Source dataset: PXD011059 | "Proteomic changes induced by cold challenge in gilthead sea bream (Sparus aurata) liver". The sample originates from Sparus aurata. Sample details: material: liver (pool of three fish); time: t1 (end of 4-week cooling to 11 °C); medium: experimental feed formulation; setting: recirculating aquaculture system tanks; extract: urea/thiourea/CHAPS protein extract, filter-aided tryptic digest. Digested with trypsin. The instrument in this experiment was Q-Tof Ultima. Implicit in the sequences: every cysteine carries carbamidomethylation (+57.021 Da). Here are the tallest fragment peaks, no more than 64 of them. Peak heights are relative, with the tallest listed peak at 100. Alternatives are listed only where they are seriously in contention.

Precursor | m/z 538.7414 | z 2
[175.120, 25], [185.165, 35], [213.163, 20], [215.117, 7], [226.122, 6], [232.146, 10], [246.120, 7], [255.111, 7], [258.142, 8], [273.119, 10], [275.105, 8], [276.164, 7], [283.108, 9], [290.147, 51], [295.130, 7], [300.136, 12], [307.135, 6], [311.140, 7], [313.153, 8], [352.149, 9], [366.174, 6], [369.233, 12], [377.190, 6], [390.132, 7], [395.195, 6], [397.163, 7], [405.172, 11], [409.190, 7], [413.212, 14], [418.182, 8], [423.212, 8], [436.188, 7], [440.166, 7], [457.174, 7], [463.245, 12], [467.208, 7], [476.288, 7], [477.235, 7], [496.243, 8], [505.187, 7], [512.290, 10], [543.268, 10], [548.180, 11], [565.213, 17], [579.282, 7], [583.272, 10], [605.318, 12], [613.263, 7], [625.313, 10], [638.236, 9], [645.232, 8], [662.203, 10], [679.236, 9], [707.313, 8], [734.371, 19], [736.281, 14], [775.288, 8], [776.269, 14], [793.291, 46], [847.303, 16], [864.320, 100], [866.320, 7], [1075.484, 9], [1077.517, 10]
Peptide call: VIAGGNCDDR
Probability: 99%
Modifications: only the fixed ones
Calculated mass: 1075.4717 Da
Intensity explained: 50%
Cleavages seen: 8 of 9
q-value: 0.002
Protein: L-glutamate gamma-semialdehyde dehydrogenase (ALDH4A1, A0A671VPN3)
Taxon: Sparus aurata
Neutral mass: 1075.468 Da
Residues whose order the peaks leave open: V1-I2
Explained peaks:
864.320  y(8)
290.147  y(2)
793.291  y(7)
185.165  a(2)
175.120  y(1)
213.163  b(2)
565.213  y(4)
847.303  y(8)-NH3
736.281  y(6)
776.269  y(7)-NH3
548.180  y(4)-NH3
405.172  y(3)
512.290  b(6)
273.119  y(2)-NH3
679.236  y(5)
775.288  y(7)-H2O